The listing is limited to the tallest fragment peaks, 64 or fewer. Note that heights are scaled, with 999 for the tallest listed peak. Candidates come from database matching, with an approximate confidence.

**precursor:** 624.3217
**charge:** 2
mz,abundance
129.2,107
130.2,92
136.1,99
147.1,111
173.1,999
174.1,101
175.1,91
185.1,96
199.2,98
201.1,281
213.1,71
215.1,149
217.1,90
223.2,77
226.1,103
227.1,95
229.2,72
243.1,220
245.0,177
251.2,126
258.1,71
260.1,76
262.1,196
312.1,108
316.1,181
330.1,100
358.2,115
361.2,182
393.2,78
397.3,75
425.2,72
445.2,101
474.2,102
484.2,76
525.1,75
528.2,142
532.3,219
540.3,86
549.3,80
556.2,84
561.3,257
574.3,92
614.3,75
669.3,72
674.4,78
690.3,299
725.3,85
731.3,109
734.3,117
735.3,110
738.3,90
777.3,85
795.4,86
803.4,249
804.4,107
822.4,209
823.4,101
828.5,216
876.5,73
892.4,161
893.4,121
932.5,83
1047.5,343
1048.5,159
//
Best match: SLDELESLVDK - 99%
Elemental formula: C53H90N12O22
Calculated mass: 1246.6293 Da
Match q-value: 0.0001
Protein: DUF4351 domain-containing protein (Tery_0766, Q117Y1)
Residues: 164-174
Measured neutral mass: 1246.629 Da
Order not shown by the fragments: S1-L2
Peak identities:
- a2, 173.1
- y9, 1047.5
- y6, 690.3
- b2, 201.1
- y5, 561.3
- y7, 803.4
- y2, 262.1
- y3, 361.2
- b3, 316.1
- y9 isotope, 1048.5
- y1, 147.1
- y7 isotope, 804.4
- y4, 474.2
- b4, 445.2
- b5-H2O, 540.3
- y8, 932.5
- y7-H2O 2+, 393.2
- b6-H2O, 669.3

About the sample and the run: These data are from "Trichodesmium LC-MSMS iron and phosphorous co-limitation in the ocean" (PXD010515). This one is from Trichodesmium erythraeum IMS101. Sample conditions: strain: IMS101. Enzyme: trypsin. Instrument | Orbitrap Fusion. Expect fragment mass errors of up to 0.5 m/z.